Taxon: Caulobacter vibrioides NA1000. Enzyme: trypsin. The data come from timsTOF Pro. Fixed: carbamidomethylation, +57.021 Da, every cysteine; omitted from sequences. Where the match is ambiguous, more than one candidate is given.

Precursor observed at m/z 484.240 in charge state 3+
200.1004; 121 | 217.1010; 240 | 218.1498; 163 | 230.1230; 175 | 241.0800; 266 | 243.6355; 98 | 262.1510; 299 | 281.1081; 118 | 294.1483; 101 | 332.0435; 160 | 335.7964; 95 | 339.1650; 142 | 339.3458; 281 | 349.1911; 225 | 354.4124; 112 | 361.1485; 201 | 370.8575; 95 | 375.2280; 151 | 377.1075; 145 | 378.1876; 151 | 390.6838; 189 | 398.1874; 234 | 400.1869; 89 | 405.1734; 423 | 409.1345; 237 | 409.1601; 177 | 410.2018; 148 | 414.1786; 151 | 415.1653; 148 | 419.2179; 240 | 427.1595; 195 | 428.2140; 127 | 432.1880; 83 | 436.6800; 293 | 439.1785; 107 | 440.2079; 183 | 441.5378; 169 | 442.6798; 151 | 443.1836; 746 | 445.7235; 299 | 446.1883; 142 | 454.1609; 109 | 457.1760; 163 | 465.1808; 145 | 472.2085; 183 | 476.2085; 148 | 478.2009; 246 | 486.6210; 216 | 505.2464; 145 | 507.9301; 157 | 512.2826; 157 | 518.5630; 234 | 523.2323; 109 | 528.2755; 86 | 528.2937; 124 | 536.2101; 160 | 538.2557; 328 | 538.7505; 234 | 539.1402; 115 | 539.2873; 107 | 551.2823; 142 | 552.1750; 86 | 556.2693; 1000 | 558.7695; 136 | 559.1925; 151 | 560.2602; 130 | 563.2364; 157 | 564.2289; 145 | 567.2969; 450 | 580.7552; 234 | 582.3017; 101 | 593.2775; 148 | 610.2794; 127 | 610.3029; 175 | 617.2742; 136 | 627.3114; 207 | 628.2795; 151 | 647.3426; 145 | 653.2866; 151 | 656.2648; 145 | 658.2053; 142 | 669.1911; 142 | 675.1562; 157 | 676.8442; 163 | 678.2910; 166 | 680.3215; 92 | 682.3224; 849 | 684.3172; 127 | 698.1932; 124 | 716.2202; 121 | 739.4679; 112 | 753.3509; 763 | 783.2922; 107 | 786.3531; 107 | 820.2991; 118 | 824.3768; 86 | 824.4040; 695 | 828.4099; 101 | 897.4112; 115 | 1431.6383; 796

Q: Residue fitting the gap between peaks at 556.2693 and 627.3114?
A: Gap of 71.0421 observed, consistent with residue mass 71.0371 for alanine (A).

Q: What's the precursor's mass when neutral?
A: Using (m/z − 1.00728) × 3, the mass is 1449.698 Da.

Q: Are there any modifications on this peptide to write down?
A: No reportable modification.

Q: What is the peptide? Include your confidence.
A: AQENLAAADAFMAK
Match confidence: 99%

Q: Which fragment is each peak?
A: 556.2693: b5; 682.3224: y6; 753.3509: y7; 443.1836: b4; 824.4040: y8; 567.2969: y5; 405.1734: int. ADAF; 538.2557: b5-H2O; 349.1911: y3; 627.3114: b6; 218.1498: y2; 465.1808: int. DAFM; 428.2140: int. ENLA; 610.2794: b6-NH3; 200.1004: b2; 528.2755: a5

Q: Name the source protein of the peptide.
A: Peptidyl-prolyl cis-trans isomerase (CCNA_03751, A0A0H3CFU0), residues 31 to 44.

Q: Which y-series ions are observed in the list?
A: y2, y3, y5, y6, y7 and y8.